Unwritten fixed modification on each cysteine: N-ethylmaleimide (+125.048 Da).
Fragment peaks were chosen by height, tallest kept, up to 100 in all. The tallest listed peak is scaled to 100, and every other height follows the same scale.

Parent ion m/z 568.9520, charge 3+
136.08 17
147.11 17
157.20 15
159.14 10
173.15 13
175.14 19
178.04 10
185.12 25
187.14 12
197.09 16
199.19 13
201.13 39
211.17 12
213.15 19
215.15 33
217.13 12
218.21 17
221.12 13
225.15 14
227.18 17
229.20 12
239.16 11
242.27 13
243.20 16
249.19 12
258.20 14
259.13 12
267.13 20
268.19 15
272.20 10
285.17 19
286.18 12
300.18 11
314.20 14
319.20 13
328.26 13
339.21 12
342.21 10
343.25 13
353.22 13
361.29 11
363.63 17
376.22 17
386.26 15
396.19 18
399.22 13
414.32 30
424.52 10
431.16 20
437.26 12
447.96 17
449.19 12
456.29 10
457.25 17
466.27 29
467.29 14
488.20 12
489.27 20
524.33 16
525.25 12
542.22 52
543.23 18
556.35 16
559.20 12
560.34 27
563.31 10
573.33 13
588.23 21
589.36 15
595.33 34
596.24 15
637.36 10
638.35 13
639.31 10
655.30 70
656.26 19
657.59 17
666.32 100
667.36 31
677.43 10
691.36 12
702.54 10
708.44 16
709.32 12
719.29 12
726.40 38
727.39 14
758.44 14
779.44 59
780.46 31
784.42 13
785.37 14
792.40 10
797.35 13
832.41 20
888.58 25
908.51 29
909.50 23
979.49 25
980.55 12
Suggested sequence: [+42.0106]-NQEQLAAELAEFTAK - 0.80; none of these - 0.20
Measured neutral mass: 1703.834 Da
Peak identities:
666.32: y6
655.30: b5
779.44: y7
542.22: b4
201.13: y2-NH3
726.40: b6
595.33: y5
667.36: y6 isotope
780.46: y7 isotope
414.32: b3
908.51: y8
466.27: y4
979.49: y9
267.13: b2-H2O
656.26: b5 isotope
285.17: b2
543.23: b4 isotope
396.19: b3-H2O
147.11: y1
218.21: y2
596.24: y5 isotope
727.39: b6 isotope
797.35: b7
399.22: b7++
319.20: y3
980.55: y9 isotope

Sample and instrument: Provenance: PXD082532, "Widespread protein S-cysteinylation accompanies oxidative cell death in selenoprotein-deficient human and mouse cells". Species listed for the study: Homo sapiens and Mus musculus. Digestion was done with trypsin. The instrument was Orbitrap Fusion Lumos, and the fragmentation method was HCD. Fragment m/z values are accurate only to about 0.5.